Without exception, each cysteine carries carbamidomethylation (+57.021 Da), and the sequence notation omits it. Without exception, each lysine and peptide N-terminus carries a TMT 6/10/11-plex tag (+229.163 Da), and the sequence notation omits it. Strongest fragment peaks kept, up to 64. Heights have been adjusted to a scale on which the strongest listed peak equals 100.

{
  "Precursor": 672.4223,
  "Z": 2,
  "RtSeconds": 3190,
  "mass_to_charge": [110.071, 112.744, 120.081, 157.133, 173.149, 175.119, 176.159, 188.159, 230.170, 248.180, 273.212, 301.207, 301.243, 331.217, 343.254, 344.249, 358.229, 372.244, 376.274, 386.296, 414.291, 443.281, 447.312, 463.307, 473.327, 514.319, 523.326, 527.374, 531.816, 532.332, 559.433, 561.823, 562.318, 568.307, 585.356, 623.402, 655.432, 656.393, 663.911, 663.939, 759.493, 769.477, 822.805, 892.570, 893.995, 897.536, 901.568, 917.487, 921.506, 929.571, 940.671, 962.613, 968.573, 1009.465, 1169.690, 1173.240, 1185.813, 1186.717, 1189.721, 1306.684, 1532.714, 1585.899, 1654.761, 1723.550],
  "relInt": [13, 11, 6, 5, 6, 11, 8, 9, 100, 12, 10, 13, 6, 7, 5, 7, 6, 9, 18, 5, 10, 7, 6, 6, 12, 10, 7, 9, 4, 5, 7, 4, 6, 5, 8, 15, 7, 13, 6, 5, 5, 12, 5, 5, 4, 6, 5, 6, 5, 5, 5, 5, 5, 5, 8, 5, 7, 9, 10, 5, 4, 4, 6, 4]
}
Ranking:
1) AAAAAALQAK (99%)
PTMs: only the fixed ones
Chemical formula: C54[13C]8H108N14[15N]2O16
Monoisotopic mass: 1342.8338 Da
Precursor error: -2.8 ppm
Matched intensity: 43%
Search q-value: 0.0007
Taxon: Homo sapiens
Observed mass: 1342.830 Da
Order taken from the database: none
Marked peaks: 230.170 is cleaved tag; 376.274 is y1; 656.393 is b6; 301.207 is b1; 769.477 is b7; 273.212 is a1; 514.319 is b4; 372.244 is b2; 585.356 is b5; 344.249 is a2; 443.281 is b3; 447.312 is y2; 663.911 is precursor-17^2+; 897.536 is b8; 901.568 is y7; 968.573 is b9; 759.493 is y5

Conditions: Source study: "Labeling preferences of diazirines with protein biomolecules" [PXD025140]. organism=Homo sapiens. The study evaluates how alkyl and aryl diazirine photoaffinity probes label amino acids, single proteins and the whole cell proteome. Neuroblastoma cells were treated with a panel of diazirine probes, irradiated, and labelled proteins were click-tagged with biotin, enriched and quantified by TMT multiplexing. The sample: strain: SK-N-SH; material: cells; extract: streptavidin enrichment of probe-labelled proteins, tryptic peptides; fraction: fraction 4. Digested with trypsin. Peptides were fragmented with HCD and the spectra were recorded on Orbitrap Fusion.